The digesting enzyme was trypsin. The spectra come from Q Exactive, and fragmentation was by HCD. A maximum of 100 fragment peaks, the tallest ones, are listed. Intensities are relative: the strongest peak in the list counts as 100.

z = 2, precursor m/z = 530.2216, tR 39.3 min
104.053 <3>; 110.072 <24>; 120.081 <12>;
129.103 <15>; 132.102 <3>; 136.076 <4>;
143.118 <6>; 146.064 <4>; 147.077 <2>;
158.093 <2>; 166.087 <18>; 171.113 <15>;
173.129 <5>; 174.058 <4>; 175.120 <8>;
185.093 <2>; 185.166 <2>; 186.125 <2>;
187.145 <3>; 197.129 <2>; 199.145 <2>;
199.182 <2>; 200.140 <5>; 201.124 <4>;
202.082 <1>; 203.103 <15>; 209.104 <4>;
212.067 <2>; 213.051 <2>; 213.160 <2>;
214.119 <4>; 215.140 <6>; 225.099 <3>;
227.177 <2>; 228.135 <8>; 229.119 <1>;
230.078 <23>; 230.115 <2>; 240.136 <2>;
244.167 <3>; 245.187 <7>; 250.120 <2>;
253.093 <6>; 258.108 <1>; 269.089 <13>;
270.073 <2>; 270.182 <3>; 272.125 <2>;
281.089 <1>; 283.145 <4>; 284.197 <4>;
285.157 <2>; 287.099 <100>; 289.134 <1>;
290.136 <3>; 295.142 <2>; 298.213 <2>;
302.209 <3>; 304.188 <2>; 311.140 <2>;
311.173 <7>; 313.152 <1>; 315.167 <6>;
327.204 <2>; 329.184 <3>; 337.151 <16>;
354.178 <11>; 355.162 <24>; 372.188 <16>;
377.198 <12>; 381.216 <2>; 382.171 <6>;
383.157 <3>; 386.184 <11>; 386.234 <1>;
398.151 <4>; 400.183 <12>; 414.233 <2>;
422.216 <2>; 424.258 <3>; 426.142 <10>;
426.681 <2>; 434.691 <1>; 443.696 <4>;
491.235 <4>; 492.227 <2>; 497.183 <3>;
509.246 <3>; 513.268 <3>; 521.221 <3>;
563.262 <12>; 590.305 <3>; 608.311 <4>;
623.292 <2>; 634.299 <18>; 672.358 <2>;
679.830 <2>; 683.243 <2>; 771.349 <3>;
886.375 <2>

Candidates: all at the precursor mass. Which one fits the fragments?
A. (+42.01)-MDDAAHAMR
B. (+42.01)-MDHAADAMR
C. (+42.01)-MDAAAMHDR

Option B. Matches (b and y ions) = 8 for A, 13 for B and 6 for C.

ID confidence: secure, 99%
Peak assignments: 104.053: Imm-M; 110.072: Imm-H; 146.064: a1+; 158.093: y1-NH3+; 174.058: b1+; 175.120: y1+; 258.108: internal AAD; 289.134: y2-NH3+; 377.198: y3+; 386.184: y7++; 398.151: a3+; 426.142: b3+; 434.691: y8-H2O++; 443.696: y8++; 492.227: y4+; 497.183: b4+; 521.221: precursor-H2O++; 563.262: y5+; 634.299: y6+; 683.243: b6+; 771.349: y7+; 886.375: y8+